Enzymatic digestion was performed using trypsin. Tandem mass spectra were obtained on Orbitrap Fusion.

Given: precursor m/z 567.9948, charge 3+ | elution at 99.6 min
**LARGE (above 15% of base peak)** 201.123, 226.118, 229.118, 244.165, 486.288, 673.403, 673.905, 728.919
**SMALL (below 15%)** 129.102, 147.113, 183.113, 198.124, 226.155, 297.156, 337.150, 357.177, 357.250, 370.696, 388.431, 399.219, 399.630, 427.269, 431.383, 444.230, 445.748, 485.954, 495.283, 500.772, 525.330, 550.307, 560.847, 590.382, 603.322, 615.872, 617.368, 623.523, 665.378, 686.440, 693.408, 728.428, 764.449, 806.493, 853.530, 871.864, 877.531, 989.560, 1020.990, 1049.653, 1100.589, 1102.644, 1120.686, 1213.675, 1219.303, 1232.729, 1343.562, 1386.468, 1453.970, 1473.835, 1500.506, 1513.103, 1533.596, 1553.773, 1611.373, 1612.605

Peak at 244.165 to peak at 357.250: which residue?
Spacing 113.085 -> leucine or isoleucine (L/I), residue mass 113.084.

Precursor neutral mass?
Neutral mass = 3 × (m/z − 1.00728) = 1700.963 Da.

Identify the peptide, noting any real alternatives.
DIQPQAPVHFLVIPK
Assignment confidence: 99%

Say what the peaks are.
y1-H2O = 129.102 | y1 = 147.113 | internal QP-CO = 198.124 | a2 = 201.123 | internal QP = 226.118 | y2-H2O = 226.155 | b2 = 229.118 | y2 = 244.165 | internal PQA = 297.156 | b3 = 357.177 | y3 = 357.250 | y7²⁺ = 427.269 | y9²⁺ = 525.330 | y10²⁺ = 560.847 | y12²⁺ = 673.403 | y12²⁺ isotope = 673.905 | internal PVHFLV = 693.408 | y13-NH3²⁺ = 728.919 | y7 = 853.530 | y9 = 1049.653 | y10 = 1120.686

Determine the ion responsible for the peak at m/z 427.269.
The ion y7²⁺ gives the peak at m/z 427.269; it corresponds to the last 7 residues (HFLVIPK), charge 2+.

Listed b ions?
b2 and b3.

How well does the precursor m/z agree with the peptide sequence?
The m/z should be 567.9944 in theory, so the error is +0.7 ppm.

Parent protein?
Uncharacterized protein (CHLRE_06g273000v5, A8HVN9), residues 47 to 61.